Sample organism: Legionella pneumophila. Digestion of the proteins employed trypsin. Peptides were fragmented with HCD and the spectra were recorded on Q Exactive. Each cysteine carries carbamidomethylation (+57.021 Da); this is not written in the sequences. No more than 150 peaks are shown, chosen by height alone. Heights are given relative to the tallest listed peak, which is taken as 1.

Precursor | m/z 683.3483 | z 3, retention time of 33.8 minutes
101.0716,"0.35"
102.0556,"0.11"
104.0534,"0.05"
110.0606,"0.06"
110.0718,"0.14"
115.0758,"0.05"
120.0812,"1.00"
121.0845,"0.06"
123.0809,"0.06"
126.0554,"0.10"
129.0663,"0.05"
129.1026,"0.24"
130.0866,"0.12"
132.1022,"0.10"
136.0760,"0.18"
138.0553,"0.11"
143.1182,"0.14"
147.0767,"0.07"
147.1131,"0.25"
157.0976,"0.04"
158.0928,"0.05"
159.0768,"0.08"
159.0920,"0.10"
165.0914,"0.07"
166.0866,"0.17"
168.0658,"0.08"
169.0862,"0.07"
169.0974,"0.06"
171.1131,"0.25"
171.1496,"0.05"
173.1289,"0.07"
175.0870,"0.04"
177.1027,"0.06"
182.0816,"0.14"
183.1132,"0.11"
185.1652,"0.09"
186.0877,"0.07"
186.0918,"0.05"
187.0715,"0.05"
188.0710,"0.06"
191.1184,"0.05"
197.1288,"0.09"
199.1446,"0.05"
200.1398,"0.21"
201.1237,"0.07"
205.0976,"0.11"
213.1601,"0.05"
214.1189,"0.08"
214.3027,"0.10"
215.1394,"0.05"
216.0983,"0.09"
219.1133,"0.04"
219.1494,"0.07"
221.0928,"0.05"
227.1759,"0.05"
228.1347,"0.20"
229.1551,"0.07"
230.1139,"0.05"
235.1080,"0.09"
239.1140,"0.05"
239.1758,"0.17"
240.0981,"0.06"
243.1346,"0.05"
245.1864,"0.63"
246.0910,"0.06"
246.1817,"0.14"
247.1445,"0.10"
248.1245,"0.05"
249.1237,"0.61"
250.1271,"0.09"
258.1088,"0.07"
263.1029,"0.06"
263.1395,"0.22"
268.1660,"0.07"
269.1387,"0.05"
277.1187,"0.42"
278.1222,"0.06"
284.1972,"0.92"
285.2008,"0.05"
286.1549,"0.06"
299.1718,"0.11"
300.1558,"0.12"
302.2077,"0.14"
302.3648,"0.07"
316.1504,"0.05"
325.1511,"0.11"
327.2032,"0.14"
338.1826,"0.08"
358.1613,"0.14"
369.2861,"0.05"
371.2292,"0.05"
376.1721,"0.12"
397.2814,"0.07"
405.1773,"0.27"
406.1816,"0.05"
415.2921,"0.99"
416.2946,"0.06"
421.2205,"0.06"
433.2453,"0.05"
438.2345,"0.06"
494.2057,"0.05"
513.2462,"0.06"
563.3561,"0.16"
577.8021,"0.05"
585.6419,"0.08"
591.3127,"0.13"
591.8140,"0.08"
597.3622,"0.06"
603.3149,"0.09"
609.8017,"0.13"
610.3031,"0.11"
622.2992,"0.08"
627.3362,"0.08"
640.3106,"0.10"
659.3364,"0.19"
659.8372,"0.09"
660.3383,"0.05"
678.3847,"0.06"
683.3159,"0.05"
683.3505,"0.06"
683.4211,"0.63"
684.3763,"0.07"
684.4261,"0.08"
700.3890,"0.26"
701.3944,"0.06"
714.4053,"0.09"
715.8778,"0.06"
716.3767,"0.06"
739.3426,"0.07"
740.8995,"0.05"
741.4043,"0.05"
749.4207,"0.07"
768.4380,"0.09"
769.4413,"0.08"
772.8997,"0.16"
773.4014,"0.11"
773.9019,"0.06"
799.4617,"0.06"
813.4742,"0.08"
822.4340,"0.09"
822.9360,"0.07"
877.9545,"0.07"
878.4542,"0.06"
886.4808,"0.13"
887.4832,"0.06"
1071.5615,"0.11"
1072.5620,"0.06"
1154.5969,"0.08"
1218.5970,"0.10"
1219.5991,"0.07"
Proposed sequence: FEQVNLVM(+15.99)GQHADFGLVK
P(correct): 0.99
Chemical formula: C92H142N24O27S
Calculated mass: 2047.0197 Da
Precursor error: +1.6 ppm
Matched intensity: 37%
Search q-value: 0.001
Measured neutral mass: 2047.023 Da
Order not fixed by the main ion series: F1-E2, G9-Q10, F14-L16
Annotation:
immonium Q	101.0716
immonium E	102.0556
immonium M	104.0534
immonium H	110.0718
immonium F	120.0812
immonium F isotope	121.0845
y1-H2O	129.1026
y1-NH3	130.0866
y1	147.1131
y2-NH3	229.1551
y2	246.1817
a2	249.1237
a2 isotope	250.1271
b2	277.1187
b2 isotope	278.1222
int. VNL	327.2032
b3	405.1773
b3 isotope	406.1816
y5	563.3561
y11-CH4SO²⁺	577.8021
y16³⁺	591.3127
y11²⁺	609.8017
y11²⁺ isotope	610.3031
y12-CH4SO²⁺	627.3362
y12²⁺	659.3364
y12²⁺ isotope	659.8372
y12²⁺ 2nd isotope	660.3383
y6	678.3847
precursor³⁺	683.3505
y13²⁺	715.8778
y13²⁺ isotope	716.3767
y14-CH4SO²⁺	740.8995
y14-CH4SO²⁺ isotope	741.4043
y7	749.4207
y14²⁺	772.8997
y14²⁺ isotope	773.4014
y14²⁺ 2nd isotope	773.9019
y15²⁺	822.4340
y15²⁺ isotope	822.9360
y16-NH3²⁺	877.9545
y16-NH3²⁺ isotope	878.4542
y8	886.4808
y8 isotope	887.4832
y10	1071.5615
y10 isotope	1072.5620
y11-CH4SO	1154.5969
y11	1218.5970
y11 isotope	1219.5991